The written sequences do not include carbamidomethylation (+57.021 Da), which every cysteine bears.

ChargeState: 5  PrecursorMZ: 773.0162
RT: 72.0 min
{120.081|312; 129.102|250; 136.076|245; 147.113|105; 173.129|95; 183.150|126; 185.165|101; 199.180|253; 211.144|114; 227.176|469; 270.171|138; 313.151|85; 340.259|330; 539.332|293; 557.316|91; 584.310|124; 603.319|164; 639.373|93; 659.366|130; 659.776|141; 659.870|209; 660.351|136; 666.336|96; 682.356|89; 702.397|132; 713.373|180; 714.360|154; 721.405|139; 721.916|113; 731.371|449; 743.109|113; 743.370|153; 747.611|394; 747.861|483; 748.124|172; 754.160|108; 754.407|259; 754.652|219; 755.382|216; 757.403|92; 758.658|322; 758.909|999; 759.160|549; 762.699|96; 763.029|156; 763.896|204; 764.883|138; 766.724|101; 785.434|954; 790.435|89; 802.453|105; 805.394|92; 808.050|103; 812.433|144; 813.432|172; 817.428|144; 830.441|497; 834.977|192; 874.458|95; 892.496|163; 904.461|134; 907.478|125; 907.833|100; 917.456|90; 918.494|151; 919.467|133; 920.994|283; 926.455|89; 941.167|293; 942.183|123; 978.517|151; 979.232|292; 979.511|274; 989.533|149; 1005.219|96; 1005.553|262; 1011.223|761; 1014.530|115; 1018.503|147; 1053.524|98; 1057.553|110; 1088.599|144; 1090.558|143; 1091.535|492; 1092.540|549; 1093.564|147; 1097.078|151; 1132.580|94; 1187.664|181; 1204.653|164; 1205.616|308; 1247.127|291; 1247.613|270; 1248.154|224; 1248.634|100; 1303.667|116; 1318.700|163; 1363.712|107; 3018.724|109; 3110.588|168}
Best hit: APNTSLFVPLTVKPQGPSADGDVGAELTRPLDKNEVK (90%)
Formula: C170H278N46O56; Mass error: +3.3 ppm; Explained intensity: 29%; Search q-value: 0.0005; From protein: ATP-dependent RNA helicase SUPV3L1, mitochondrial (Supv3l1, Q80YD1); Residues: 58-94; Taxon: Mus musculus; Measured neutral mass: 3860.045 Da; Order not fixed by the main ion series: A1-L6, P9-L10, P14-P17, S18-A19, G24-A25, E26-V36
Ions assigned:
  120.08 F immonium
  129.10 y1-H2O+
  147.11 y1+
  313.15 internal-PNT
  584.31 b6+
  713.37 b7-H2O+
  721.41 y12++
  731.37 b7+
  785.43 y14++
  802.45 a8+
  812.43 b8-H2O+
  830.44 b8+
  834.98 y15++
  874.46 y25+++
  892.50 y16++
  907.48 y26+++
  920.99 y17++
  941.17 y27+++
  978.52 y18++
  1011.22 y29+++
  1057.55 y20++
  1097.08 b22++
  1247.13 y24++

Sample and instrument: The sample is from Mus musculus. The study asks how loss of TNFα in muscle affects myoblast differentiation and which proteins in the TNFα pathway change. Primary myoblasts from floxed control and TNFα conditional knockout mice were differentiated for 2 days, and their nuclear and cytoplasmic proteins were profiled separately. Conditions of this sample: material: primary myoblasts; genotype: floxed control (Tnf flox); time: 2 days differentiation; extract: cytoplasmic protein fraction. For digestion, trypsin was used. Spectra from Orbitrap Exploris 480, fragmentation method HCD.